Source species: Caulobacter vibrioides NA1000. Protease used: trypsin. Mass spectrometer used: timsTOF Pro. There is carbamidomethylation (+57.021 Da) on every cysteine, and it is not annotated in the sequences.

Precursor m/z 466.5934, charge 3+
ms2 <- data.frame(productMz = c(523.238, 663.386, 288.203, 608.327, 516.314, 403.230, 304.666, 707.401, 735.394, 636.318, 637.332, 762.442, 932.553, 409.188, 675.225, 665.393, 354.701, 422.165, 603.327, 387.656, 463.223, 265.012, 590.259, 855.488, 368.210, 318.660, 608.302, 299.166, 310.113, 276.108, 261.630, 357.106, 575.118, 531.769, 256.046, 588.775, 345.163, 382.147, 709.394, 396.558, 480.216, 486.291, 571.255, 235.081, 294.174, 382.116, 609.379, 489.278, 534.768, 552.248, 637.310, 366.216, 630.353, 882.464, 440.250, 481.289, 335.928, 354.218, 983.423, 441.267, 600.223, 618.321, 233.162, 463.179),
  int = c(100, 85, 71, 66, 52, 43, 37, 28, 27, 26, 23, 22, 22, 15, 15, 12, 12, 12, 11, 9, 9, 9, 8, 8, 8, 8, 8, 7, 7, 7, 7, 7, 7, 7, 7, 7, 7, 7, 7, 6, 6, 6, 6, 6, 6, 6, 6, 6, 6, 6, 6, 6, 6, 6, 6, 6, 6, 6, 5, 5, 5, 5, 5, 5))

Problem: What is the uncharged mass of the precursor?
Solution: First m/z − 1.00728, then × 3: 1396.758 Da.

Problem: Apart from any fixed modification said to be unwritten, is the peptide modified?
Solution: No, nothing to report.

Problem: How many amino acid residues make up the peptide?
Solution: Residue count: 12.

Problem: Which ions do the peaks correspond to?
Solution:
mz,ion
523.238,b5
663.386,y5
288.203,y2
608.327,a6
516.314,y4
403.230,y3
735.394,b7
636.318,b6
762.442,y6
932.553,y8
409.188,b3
603.327,b11-18^2+
318.660,b6^2+
310.113,int DHG
486.291,y9-18^2+
489.278,b9-18^2+
882.464,b8
618.321,b6-18

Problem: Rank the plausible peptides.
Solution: RDHGGLVFIDLR
Confidence: 99%

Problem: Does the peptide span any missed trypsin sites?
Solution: Cleavage did not occur after R1; the total is 1.